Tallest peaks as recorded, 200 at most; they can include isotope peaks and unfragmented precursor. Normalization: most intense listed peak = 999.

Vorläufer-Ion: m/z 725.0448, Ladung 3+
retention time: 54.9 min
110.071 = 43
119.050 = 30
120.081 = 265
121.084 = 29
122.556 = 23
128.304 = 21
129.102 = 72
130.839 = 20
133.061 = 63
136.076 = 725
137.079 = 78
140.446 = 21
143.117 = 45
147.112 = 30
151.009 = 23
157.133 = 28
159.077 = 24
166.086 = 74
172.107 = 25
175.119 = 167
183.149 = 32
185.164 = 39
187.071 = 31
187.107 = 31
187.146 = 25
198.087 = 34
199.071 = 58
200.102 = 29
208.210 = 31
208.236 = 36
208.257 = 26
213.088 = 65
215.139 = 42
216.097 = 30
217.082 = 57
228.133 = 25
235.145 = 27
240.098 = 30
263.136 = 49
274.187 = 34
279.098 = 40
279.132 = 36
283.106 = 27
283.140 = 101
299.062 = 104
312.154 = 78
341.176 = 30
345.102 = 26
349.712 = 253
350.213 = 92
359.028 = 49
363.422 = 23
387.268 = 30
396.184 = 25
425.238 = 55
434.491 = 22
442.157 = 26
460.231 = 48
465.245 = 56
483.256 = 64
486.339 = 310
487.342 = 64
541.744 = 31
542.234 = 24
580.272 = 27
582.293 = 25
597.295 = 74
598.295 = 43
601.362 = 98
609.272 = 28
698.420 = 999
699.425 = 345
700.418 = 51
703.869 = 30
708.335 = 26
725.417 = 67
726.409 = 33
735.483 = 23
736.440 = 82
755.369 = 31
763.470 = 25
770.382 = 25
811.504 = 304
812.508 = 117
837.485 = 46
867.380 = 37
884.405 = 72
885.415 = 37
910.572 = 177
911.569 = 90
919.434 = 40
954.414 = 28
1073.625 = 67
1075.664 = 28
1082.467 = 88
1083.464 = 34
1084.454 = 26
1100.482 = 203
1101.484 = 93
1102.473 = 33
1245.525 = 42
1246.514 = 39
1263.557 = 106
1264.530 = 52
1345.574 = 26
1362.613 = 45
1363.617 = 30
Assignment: PGQSINTGESEYVIPDVLVR 99%
Mods: none
Theoretical neutral mass: 2172.1063 Da
Share of listed intensity explained: 70%
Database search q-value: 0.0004
Stretches of unproven order: P1-Q3, S4-I5, T7-G8, S10-E11
Fragment ions: 698.420 = y6, 136.076 = immonium Y, 699.425 = y6 M+1, 486.339 = y4, 811.504 = y7, 349.712 = y6^2, 1100.482 = b11, 910.572 = y8, 175.119 = y1, 812.508 = y7 M+1, 1263.557 = b12, 283.140 = b3, 601.362 = y5, 1101.484 = b11 M+1, 350.213 = y6^2 M+1, 911.569 = y8 M+1, 1082.467 = b11-H2O, 137.079 = immonium Y M+1, 312.154 = internal PDV, 597.295 = b6, 884.405 = b9, 1073.625 = y9, 213.088 = internal PD, 487.342 = y4 M+1, 483.256 = b5, 199.071 = internal ES-H2O, 217.082 = internal ES, 465.245 = b5-H2O, 425.238 = internal VIPD, 1362.613 = b13, 598.295 = b6 M+1, 1245.525 = b12-H2O, 867.380 = b9-NH3, 885.415 = b9 M+1, 274.187 = y2, 198.087 = internal QS-H2O, 1083.464 = b11-H2O M+1, 755.369 = b8, 187.071 = internal GE, 387.268 = y3, 216.097 = internal QS, 1363.617 = b13 M+1, 954.414 = b10-NH3, 580.272 = b6-NH3, 1345.574 = b13-NH3, 228.133 = internal IN, 159.077 = internal TG

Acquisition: Digestion protease: trypsin. The mass spectrometer used was Q Exactive, with HCD as the fragmentation method.